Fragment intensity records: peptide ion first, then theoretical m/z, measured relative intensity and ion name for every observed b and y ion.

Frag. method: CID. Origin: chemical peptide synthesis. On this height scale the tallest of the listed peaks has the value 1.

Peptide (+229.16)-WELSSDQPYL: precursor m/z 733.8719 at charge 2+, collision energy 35
mz 295.17 intens 0.02 (y2),
mz 392.22 intens 0.44 (y3),
mz 416.25 intens 0.02 (b1),
mz 520.28 intens 0.02 (y4),
mz 545.29 intens 0.03 (b2),
mz 635.30 intens 0.01 (y5),
mz 658.38 intens 0.10 (b3),
mz 722.34 intens 0.12 (y6),
mz 745.41 intens 0.09 (b4),
mz 809.37 intens 0.04 (y7),
mz 832.44 intens 0.03 (b5),
mz 922.45 intens 0.02 (y8),
mz 947.47 intens 0.06 (b6),
mz 1051.49 intens 0.02 (y9),
mz 1075.53 intens 1.00 (b7)

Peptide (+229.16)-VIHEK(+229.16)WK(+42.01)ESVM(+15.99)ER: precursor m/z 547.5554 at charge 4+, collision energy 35
mz 175.12 intens 0.02 (y1),
mz 290.19 intens 0.14 (b3^2),
mz 304.16 intens 0.03 (y2),
mz 312.82 intens 0.01 (y7^3),
mz 329.24 intens 0.05 (b1),
mz 354.72 intens 0.14 (b4^2),
mz 355.90 intens 0.29 (b5^3),
mz 374.85 intens 0.02 (y8^3),
mz 417.93 intens 0.15 (b6^3),
mz 442.32 intens 0.19 (b2),
mz 451.20 intens 0.07 (y3),
mz 468.73 intens 0.05 (y7^2),
mz 474.63 intens 1.00 (b7^3),
mz 517.64 intens 0.76 (b8^3),
mz 533.34 intens 0.62 (b5^2),
mz 536.95 intens 0.03 (y10^3),
mz 561.77 intens 0.04 (y8^2),
mz 579.38 intens 0.14 (b3),
mz 620.33 intens 0.02 (y12^3),
mz 626.38 intens 0.11 (b6^2),
mz 628.69 intens 0.09 (b11^3),
mz 637.30 intens 0.24 (y5),
mz 671.70 intens 0.11 (b12^3),
mz 708.42 intens 0.12 (b4),
mz 711.44 intens 0.14 (b7^2),
mz 740.40 intens 0.19 (y9^2),
mz 766.34 intens 0.34 (y6),
mz 775.96 intens 0.09 (b8^2),
mz 804.92 intens 0.20 (y10^2),
mz 819.47 intens 0.02 (b9^2),
mz 869.01 intens 0.02 (b10^2),
mz 873.45 intens 0.02 (y11^2),
mz 936.45 intens 0.08 (y7),
mz 1122.52 intens 0.03 (y8)

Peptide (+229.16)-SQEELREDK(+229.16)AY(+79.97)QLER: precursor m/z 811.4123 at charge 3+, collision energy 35
mz 317.20 intens 0.03 (b1),
mz 417.25 intens 0.02 (y3),
mz 430.19 intens 0.02 (y6^2),
mz 445.26 intens 0.03 (b2),
mz 486.77 intens 0.06 (b6^2),
mz 545.30 intens 0.03 (y4),
mz 551.29 intens 0.05 (b7^2),
mz 574.30 intens 0.12 (b3),
mz 608.80 intens 1.00 (b8^2),
mz 666.33 intens 0.07 (y8^2),
mz 703.35 intens 0.38 (b4),
mz 730.85 intens 0.04 (y9^2),
mz 787.43 intens 0.11 (b9^2),
mz 788.33 intens 0.06 (y5),
mz 816.43 intens 0.32 (b5),
mz 822.95 intens 0.02 (b10^2),
mz 859.37 intens 0.04 (y6),
mz 865.45 intens 0.29 (y11^2),
mz 929.97 intens 0.04 (y12^2),
mz 944.47 intens 0.02 (b11^2),
mz 972.53 intens 0.02 (b6),
mz 994.49 intens 0.02 (y13^2),
mz 1008.50 intens 0.05 (b12^2),
mz 1058.52 intens 0.04 (y14^2),
mz 1065.04 intens 0.05 (b13^2),
mz 1101.57 intens 0.07 (b7),
mz 1129.56 intens 0.19 (b14^2),
mz 1216.63 intens 0.33 (y7),
mz 1331.66 intens 0.02 (y8)

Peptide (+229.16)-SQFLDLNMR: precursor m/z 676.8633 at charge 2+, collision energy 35
mz 306.16 intens 0.01 (y2),
mz 317.20 intens 0.04 (b1),
mz 420.20 intens 0.01 (y3),
mz 445.26 intens 0.07 (b2),
mz 533.29 intens 0.93 (y4),
mz 592.33 intens 0.10 (b3),
mz 648.31 intens 0.05 (y5),
mz 705.41 intens 0.10 (b4),
mz 761.40 intens 0.04 (y6),
mz 820.44 intens 1.00 (b5),
mz 908.47 intens 0.06 (y7),
mz 933.52 intens 0.08 (b6),
mz 1036.52 intens 0.05 (y8),
mz 1047.57 intens 0.11 (b7),
mz 1178.61 intens 0.05 (b8)

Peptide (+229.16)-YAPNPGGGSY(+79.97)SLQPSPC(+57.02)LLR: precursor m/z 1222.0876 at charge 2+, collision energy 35
mz 393.23 intens 0.16 (b1),
mz 401.29 intens 0.01 (y3),
mz 464.27 intens 0.41 (b2),
mz 561.32 intens 0.02 (y4),
mz 658.37 intens 0.21 (y5),
mz 675.37 intens 0.43 (b4),
mz 745.40 intens 0.04 (y6),
mz 772.42 intens 0.03 (b5),
mz 807.87 intens 0.03 (y14^2),
mz 829.44 intens 0.09 (b6),
mz 836.38 intens 0.02 (y15^2),
mz 842.46 intens 1.00 (y7),
mz 884.91 intens 0.07 (y16^2),
mz 886.46 intens 0.10 (b7),
mz 943.48 intens 0.08 (b8),
mz 970.51 intens 0.21 (y8),
mz 990.46 intens 0.08 (y18^2),
mz 1025.97 intens 0.07 (y19^2),
mz 1030.52 intens 0.04 (b9),
mz 1083.60 intens 0.08 (y9),
mz 1170.63 intens 0.10 (y10),
mz 1273.55 intens 0.03 (b10),
mz 1360.58 intens 0.03 (b11),
mz 1413.66 intens 0.04 (y11),
mz 1473.66 intens 0.11 (b12),
mz 1500.69 intens 0.04 (y12),
mz 1557.71 intens 0.11 (y13),
mz 1601.72 intens 0.56 (b13),
mz 1614.73 intens 0.13 (y14),
mz 1671.76 intens 0.10 (y15),
mz 1698.77 intens 0.02 (b14),
mz 1768.81 intens 0.49 (y16),
mz 1785.80 intens 0.03 (b15),
mz 1882.86 intens 0.09 (b16),
mz 1979.90 intens 0.44 (y18)